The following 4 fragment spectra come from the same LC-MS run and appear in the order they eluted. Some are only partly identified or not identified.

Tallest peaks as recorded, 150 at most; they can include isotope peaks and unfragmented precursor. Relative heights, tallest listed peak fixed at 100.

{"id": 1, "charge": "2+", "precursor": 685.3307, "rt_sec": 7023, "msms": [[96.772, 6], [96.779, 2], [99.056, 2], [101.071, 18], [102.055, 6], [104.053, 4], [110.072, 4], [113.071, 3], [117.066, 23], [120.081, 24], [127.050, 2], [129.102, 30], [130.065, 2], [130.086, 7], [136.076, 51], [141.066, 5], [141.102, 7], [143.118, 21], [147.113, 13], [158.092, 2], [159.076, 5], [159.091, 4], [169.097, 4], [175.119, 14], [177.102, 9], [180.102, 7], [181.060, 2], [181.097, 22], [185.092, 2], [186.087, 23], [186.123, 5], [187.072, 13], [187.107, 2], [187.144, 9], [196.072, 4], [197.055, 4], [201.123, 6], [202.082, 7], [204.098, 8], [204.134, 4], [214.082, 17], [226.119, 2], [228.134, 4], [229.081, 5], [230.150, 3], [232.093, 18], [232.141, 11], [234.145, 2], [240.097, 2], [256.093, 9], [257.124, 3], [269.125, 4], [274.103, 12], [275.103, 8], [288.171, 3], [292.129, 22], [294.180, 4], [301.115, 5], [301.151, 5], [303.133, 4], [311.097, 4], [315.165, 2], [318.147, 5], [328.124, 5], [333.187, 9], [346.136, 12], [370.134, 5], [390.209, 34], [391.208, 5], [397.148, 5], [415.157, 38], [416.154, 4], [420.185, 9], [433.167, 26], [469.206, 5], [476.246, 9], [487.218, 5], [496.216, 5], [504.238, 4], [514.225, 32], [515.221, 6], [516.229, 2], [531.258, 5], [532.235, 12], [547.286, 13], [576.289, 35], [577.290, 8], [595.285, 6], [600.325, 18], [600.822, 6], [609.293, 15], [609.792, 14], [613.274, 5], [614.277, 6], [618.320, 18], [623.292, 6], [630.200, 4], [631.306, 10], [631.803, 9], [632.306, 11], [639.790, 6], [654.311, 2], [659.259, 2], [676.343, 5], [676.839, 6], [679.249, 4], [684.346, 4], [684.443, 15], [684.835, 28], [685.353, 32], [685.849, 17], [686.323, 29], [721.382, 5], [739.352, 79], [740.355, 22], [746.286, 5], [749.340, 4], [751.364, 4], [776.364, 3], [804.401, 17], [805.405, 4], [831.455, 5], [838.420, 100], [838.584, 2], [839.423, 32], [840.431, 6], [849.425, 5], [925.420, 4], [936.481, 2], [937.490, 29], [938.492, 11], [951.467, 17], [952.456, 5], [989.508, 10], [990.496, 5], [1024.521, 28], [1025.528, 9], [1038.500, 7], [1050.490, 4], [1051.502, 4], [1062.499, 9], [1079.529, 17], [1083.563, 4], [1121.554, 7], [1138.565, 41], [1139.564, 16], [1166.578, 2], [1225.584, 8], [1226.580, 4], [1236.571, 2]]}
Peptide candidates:
#1 [Carbamidomethyl]-SSNSVVYWGTGR (confidence 65%)
Labelled peaks:
  117.066 a1
  136.076 imm Y
  141.066 internal-GT-H2O
  158.092 y1-NH3
  159.076 internal-GT
  159.091 imm W
  169.097 internal-SV-H2O
  175.119 y1
  187.107 internal-SV
  202.082 internal-SN
  204.098 a2
  214.082 b2-H2O
  232.093 b2
  232.141 y2
  301.151 internal-NSV
  328.124 b3-H2O
  333.187 y3
  346.136 b3
  390.209 y4
  415.157 b4-H2O
  433.167 b4
  504.238 a5
  514.225 b5-H2O
  532.235 b5
  576.289 y5
  577.290 y5 isotope
  614.277 b6-NH3
  631.306 b6
  739.352 y6
  740.355 y6 isotope
  776.364 b7-H2O
  838.420 y7
  839.423 y7 isotope
  840.431 y7 2nd isotope
  937.490 y8
  938.492 y8 isotope
  1024.521 y9
  1025.528 y9 isotope
  1138.565 y10
  1139.564 y10 isotope

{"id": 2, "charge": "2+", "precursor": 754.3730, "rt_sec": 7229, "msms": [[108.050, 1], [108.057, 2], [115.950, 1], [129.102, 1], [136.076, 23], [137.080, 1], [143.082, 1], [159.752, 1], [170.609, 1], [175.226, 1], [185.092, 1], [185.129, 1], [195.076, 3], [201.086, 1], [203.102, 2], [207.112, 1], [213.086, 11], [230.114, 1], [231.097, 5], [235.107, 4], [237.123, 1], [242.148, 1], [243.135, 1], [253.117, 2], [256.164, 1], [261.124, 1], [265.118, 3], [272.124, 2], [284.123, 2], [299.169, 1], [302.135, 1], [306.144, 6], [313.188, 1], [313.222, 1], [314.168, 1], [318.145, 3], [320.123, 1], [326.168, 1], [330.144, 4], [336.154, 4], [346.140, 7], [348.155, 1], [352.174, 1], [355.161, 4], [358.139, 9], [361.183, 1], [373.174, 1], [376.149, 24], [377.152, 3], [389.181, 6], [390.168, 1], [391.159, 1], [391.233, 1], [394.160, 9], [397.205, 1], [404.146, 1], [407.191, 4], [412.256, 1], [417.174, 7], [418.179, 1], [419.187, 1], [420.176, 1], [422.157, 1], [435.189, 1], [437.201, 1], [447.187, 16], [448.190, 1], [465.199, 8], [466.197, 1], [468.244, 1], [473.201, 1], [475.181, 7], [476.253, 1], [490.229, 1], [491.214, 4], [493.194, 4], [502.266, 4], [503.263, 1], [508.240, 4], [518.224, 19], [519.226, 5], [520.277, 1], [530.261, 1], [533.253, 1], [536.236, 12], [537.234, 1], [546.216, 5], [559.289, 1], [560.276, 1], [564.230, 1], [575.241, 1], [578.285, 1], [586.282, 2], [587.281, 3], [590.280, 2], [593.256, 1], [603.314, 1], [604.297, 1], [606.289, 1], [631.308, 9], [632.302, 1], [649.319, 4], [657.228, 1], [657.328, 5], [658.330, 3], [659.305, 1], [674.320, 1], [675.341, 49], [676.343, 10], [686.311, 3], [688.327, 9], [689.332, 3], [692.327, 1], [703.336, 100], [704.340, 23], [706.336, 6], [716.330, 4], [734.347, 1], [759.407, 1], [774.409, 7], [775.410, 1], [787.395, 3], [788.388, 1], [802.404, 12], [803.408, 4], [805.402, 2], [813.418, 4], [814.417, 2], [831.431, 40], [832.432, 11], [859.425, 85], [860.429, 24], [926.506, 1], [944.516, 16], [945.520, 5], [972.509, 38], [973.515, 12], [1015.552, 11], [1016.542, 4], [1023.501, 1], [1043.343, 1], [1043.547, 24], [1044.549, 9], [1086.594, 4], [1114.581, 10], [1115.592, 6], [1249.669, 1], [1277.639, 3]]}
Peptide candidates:
#1 ETYAALGVPTGSAS[Formyl]R (confidence 35%)
#2 ETYAALGVPTGS[Formyl]ASR (confidence 35%)
#3 ETYAALGVPT[Formyl]GSASR (confidence 20%)
The doubt is over which residue is modified.
Labelled peaks under the best match:
  136.076 imm Y
  137.080 imm Y isotope
  143.082 internal-AA
  185.129 internal-AL
  203.102 a2
  207.112 internal-YA-CO
  213.086 b2-H2O
  231.097 b2
  235.107 internal-YA
  237.123 internal-TY-CO
  242.148 internal-ALG
  256.164 internal-AAL
  265.118 internal-TY
  306.144 internal-YAA
  313.188 internal-AALG
  318.145 internal-TYA-H2O
  336.154 internal-TYA
  352.174 y7++
  361.183 y3
  376.149 b3-H2O
  377.152 b3-H2O isotope
  394.160 b3
  407.191 internal-TYAA
  437.201 a4
  447.187 b4-H2O
  448.190 b4-H2O isotope
  465.199 b4
  508.240 a5
  518.224 b5-H2O
  519.226 b5-H2O isotope
  536.236 b5
  606.289 y6
  631.308 b6-H2O
  649.319 b6
  686.311 y7-NH3
  688.327 b7-H2O
  689.332 b7-H2O isotope
  703.336 y7
  704.340 y7 isotope
  706.336 b7
  787.395 b8-H2O
  802.404 y8
  803.408 y8 isotope
  805.402 b8
  859.425 y9
  860.429 y9 isotope
  972.509 y10
  973.515 y10 isotope
  1043.547 y11
  1044.549 y11 isotope
  1114.581 y12
  1115.592 y12 isotope
  1277.639 y13

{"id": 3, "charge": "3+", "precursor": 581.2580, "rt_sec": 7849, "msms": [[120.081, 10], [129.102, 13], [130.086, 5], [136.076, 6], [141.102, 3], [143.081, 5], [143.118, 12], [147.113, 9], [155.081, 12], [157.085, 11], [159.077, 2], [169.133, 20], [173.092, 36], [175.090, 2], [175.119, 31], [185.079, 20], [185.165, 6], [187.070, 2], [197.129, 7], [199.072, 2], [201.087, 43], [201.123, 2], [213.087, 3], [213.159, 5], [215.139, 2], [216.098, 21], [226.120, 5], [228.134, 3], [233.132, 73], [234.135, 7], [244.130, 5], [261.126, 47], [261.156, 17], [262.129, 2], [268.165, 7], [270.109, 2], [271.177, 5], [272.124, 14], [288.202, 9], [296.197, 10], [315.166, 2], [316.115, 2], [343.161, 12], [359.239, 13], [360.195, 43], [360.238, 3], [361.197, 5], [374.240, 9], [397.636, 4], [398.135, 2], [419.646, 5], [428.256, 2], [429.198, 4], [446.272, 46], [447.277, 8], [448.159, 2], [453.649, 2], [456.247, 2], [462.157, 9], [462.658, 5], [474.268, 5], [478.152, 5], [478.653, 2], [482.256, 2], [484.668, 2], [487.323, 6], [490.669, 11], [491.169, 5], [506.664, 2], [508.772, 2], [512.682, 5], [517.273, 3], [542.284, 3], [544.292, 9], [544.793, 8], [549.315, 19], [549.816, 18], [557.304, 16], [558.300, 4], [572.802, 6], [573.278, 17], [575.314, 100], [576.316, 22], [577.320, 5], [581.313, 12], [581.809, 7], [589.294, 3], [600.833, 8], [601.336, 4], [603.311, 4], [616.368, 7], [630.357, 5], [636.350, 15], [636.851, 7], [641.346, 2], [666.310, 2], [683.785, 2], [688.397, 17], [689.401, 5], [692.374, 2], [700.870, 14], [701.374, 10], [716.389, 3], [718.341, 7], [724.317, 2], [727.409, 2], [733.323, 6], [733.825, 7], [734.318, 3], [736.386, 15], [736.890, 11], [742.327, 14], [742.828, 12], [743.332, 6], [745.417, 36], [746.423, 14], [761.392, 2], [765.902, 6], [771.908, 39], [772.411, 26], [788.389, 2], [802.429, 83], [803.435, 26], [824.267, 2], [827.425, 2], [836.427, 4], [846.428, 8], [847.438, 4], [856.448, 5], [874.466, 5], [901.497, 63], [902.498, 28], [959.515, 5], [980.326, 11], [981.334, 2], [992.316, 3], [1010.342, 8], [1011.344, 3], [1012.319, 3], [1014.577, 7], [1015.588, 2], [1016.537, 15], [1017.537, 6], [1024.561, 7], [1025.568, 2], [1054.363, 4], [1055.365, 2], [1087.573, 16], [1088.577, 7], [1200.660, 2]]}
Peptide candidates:
#1 SQVTVGENEGIESALR plus an iron(III) ion in place of three protons (+52.911 Da), site not determined (confidence 90%)
Labelled peaks:
  175.119 y1
  199.072 b2-NH3
  216.098 b2
  271.177 y2-NH3
  288.202 y2
  315.166 b3
  359.239 y3
  428.256 y4-H2O
  429.198 internal-EGIE
  446.272 y4
  447.277 y4 isotope
  557.304 y5-H2O
  575.314 y5
  576.316 y5 isotope
  577.320 y5 2nd isotope
  688.397 y6
  689.401 y6 isotope
  727.409 y7-H2O
  745.417 y7
  746.423 y7 isotope
  856.448 y8-H2O
  874.466 y8
  1054.363 b10
  1055.365 b10 isotope

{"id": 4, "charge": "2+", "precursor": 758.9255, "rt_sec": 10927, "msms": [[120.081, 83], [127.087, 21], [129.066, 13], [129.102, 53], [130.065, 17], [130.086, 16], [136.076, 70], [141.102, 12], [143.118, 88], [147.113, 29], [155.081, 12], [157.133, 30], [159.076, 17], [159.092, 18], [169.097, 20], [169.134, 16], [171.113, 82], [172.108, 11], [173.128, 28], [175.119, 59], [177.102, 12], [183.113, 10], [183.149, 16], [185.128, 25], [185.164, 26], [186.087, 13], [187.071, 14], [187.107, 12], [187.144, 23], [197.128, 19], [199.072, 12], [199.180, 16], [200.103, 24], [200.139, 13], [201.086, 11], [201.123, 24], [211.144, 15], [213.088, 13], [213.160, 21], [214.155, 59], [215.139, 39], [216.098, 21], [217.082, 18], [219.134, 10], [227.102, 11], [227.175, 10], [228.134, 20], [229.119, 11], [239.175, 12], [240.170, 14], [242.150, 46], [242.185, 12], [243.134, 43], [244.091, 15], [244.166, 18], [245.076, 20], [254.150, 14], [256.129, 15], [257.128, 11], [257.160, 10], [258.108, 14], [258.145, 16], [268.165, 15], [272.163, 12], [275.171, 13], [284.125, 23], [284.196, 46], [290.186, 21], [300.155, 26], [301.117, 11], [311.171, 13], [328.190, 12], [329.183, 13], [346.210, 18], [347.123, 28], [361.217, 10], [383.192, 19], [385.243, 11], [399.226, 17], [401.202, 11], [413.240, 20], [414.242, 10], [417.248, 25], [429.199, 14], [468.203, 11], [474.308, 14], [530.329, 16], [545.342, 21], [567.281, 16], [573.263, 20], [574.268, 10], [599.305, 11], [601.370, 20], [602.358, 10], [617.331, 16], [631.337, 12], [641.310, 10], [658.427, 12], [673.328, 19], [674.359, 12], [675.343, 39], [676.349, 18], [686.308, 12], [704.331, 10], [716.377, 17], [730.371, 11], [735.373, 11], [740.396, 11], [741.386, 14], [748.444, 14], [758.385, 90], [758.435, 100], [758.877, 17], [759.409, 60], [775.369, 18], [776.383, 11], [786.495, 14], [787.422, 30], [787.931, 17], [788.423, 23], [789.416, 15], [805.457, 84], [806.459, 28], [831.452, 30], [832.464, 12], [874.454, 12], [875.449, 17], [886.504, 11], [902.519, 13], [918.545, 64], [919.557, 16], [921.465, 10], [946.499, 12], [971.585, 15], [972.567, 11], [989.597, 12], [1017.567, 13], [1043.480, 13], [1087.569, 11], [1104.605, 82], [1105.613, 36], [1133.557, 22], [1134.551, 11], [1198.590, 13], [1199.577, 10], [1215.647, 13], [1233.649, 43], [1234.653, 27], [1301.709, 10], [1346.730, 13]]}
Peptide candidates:
#1 AVIEN[Deamidated]ALGFALAAQK (confidence 98%)
Labelled peaks:
  120.081 imm F
  129.102 y1-H2O
  130.086 y1-NH3
  143.118 a2
  147.113 y1
  171.113 b2
  242.150 internal-ALG
  257.160 y2-H2O
  258.145 y2-NH3
  275.171 y2
  284.196 b3
  300.155 internal-N[Deamidated]AL
  329.183 y3-NH3
  346.210 y3
  385.243 a4
  413.240 b4
  414.242 b4 isotope
  417.248 y4
  429.199 internal-IEN[Deamidated]A
  530.329 y5
  599.305 b6
  601.370 y6
  617.331 y12++
  748.444 y7
  805.457 y8
  806.459 y8 isotope
  918.545 y9
  972.567 y10-NH3
  1087.569 y11-NH3
  1104.605 y11
  1105.613 y11 isotope
  1215.647 y12-H2O
  1233.649 y12
  1234.653 y12 isotope
  1346.730 y13

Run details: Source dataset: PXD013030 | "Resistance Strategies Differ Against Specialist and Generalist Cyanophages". Protease used: trypsin. Spectra were acquired by HCD fragmentation; the instrument was Q Exactive.